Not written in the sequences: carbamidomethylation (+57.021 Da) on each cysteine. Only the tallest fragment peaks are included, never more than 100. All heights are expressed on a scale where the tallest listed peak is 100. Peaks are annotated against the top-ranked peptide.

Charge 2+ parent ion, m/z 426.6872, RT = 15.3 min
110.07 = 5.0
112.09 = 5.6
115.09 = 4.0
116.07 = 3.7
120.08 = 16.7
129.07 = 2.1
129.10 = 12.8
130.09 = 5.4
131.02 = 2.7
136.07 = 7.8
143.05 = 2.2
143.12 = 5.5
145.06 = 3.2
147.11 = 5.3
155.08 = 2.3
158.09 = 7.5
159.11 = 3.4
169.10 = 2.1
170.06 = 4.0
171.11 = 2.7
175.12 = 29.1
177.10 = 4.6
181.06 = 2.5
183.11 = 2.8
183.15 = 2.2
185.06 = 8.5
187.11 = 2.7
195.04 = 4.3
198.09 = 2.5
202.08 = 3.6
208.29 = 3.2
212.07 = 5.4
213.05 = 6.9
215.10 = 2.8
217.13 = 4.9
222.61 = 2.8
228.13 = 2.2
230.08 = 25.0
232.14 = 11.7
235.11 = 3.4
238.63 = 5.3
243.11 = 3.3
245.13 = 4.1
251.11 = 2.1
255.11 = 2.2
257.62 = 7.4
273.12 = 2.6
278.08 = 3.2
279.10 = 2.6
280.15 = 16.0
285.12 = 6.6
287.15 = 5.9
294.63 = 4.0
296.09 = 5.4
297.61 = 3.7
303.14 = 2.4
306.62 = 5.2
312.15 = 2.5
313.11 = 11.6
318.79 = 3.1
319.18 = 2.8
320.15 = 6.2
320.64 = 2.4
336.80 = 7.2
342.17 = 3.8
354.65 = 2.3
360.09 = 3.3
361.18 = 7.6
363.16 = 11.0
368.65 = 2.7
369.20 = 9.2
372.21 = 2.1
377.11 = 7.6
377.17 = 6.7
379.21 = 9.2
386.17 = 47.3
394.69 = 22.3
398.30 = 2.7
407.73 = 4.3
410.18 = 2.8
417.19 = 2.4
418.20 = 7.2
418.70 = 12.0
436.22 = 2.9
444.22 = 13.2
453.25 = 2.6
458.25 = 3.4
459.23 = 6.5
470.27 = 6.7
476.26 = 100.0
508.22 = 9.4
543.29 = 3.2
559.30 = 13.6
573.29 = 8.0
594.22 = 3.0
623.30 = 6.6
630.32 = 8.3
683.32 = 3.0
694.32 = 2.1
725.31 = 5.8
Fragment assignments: 175.12 (y_1+ +R), 232.14 (y_2+ +G), 379.21 (y_3+ +F), 476.26 (y_4+ +P), 238.63 (y_4++), 623.30 (y_5+ +M(ox)), 312.15 (y_5++), 230.08 (b_2+ +DN), 377.11 (b_3+ +M(ox)), 158.09 (y_1-NH3+), 459.23 (y_4-NH3+), 559.30 (y_5-CH4SO+), 280.15 (y_5-CH4SO++), 212.07 (b_2-H2O+), 213.05 (b_2-NH3+), 313.11 (b_3-CH4SO+), 360.09 (b_3-NH3+), 202.08 (a_2+), 394.69 (parent-CH4SO++), 112.09 (Imm-R-NH3), 120.08 (Imm-F)
Candidate sequences: {"DNM(ox)PFGR": "high, 98%"}
Calculated mass: 851.3596 Da | Error: +0.3 ppm | Explained intensity: 44% | Bond coverage: 5 of 6 | Measured neutral mass: 851.360 Da | Order not fixed by the main ion series: D1-N2

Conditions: Proteolytic enzyme: trypsin. Recorded with HCD fragmentation (instrument: Q Exactive).